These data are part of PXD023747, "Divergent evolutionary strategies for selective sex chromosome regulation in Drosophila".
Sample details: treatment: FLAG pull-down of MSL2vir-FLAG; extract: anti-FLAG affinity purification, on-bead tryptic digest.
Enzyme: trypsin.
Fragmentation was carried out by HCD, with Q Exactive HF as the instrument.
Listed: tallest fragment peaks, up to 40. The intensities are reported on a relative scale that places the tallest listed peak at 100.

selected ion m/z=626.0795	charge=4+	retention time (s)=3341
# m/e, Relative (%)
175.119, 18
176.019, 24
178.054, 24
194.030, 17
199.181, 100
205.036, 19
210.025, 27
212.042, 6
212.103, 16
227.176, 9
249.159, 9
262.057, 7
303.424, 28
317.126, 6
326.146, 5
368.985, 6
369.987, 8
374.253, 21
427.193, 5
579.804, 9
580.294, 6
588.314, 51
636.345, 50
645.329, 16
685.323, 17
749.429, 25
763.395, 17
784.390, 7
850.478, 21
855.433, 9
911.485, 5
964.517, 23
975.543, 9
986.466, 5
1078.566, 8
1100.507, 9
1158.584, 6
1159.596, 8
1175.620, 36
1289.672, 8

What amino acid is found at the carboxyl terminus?
Residue: arginine (R).

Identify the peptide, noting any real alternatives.
LIGDAAKNQVAMNPNNTIFDAKR
Posterior probability: 99%

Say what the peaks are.
- 199.181: a2
- 588.314: y10^2
- 636.345: y5
- 1175.620: y10
- 749.429: y6
- 964.517: y8
- 850.478: y7
- 374.253: y3
- 175.119: y1
- 645.329: y11^2
- 212.103: internal NP
- 227.176: b2
- 579.804: y10-NH3^2
- 1078.566: y9
- 1289.672: y11
- 317.126: internal AMN
- 1158.584: y10-NH3
- 326.146: internal NPN
- 911.485: b9
- 427.193: internal PNNT

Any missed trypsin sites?
2, namely after K7 and K22.

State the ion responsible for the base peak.
At m/z 199.181 the ion is a2, which denotes the first 2 residues (LI), charge 1+, minus CO.

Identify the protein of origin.
Heat shock 70 kDa protein cognate 1 (Dvir\GJ11309, B4LC39), residues 50 to 72.

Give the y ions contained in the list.
y1, y3, y5, y6, y7, y8, y9, y10 and y11.